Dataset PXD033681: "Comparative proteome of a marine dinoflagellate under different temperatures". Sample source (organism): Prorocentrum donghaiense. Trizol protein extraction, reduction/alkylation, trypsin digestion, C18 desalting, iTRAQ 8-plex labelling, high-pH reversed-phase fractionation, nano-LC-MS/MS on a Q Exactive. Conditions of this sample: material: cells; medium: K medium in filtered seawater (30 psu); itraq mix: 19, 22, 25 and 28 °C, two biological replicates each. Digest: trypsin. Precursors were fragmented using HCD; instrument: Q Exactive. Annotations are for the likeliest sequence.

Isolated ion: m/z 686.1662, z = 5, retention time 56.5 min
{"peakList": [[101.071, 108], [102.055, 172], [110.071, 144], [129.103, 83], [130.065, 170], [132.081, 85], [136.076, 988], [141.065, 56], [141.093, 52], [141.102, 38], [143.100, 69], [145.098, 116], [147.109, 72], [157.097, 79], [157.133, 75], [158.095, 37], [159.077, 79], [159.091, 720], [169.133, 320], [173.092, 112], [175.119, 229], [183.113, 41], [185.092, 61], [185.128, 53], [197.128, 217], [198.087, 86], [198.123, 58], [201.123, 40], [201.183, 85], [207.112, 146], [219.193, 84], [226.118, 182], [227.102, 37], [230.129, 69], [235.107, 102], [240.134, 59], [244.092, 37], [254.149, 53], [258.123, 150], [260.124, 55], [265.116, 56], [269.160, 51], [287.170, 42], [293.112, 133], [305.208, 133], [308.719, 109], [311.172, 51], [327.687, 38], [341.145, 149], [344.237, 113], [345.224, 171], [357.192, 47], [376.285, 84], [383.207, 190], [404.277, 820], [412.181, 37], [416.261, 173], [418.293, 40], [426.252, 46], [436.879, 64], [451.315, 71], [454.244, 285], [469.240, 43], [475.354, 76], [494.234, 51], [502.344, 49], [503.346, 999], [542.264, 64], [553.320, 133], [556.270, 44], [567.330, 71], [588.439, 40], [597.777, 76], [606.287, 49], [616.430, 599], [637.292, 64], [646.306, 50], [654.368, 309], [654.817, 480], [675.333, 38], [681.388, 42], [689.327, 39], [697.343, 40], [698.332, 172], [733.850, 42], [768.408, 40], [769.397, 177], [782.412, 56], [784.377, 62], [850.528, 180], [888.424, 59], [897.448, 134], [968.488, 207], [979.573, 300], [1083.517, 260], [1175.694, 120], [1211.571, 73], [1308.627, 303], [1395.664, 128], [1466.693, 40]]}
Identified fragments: y1 at 175.119; y3 at 345.224; y4 at 416.261; y5 at 553.320; y6 at 654.368; y6²⁺ at 327.687; y7 at 769.397; y8 at 897.448; y9 at 968.488; y10 at 1083.517; y10²⁺ at 542.264; y11 at 1211.571; y11²⁺ at 606.287; y12 at 1308.627; y12²⁺ at 654.817; y12³⁺ at 436.879; y13 at 1395.664; y13²⁺ at 698.332; y14 at 1466.693; y14²⁺ at 733.850; y15²⁺ at 784.377; y16³⁺ at 556.270; b1 at 404.277; b2 at 503.346; b3 at 616.430; b5 at 850.528; b6 at 979.573; b8 at 1175.694; y1-NH3 at 158.095; y11-NH3²⁺ at 597.777; y12-NH3²⁺ at 646.306; y13-H2O²⁺ at 689.327; a1 at 376.285; a2 at 475.354; a3 at 588.439; int. GV-CO at 129.103; int. GT-H2O at 141.065; int. TA-CO at 145.098; int. GV at 157.097; int. IA-CO at 157.133; int. GT at 159.077; int. PV-CO at 169.133; int. TA at 173.092; int. VT-H2O at 183.113; int. SP at 185.092; int. IA at 185.128; int. PV at 197.128; int. PQ-CO at 198.123; int. VT at 201.123; int. AY-CO at 207.112; int. PQ at 226.118; int. EP at 227.102; int. WA-CO at 230.129; int. AY at 235.107; int. QD at 244.092; int. WA at 258.123; int. TAS at 260.124; int. YE-CO at 265.116; int. YE at 293.112; int. PQD at 341.145; int. VWA at 357.192; int. PVW at 383.207; int. PQDA at 412.181; int. PVWA at 454.244; int. PVWAI at 567.330; imm(Q) at 101.071; imm(E) at 102.055; imm(H) at 110.071; imm(Y) at 136.076; imm(W) at 159.091
Ranked matches:
1. [iTRAQ8plex]-VVIAYEPVWAIGTGVTASPQDAQDTHAGIR [near certain]
Mods: an iTRAQ 8-plex tag on the N-terminus
Molecular formula: C146[13C]7H240N41[15N]O47
Monoisotopic mass: 3425.7886 Da
Precursor mass error: +1.7 ppm
Bonds covered: 21 of 29
Residues whose order the peaks leave open: A4-Y5, P7-V8, W9-G14, G28-I29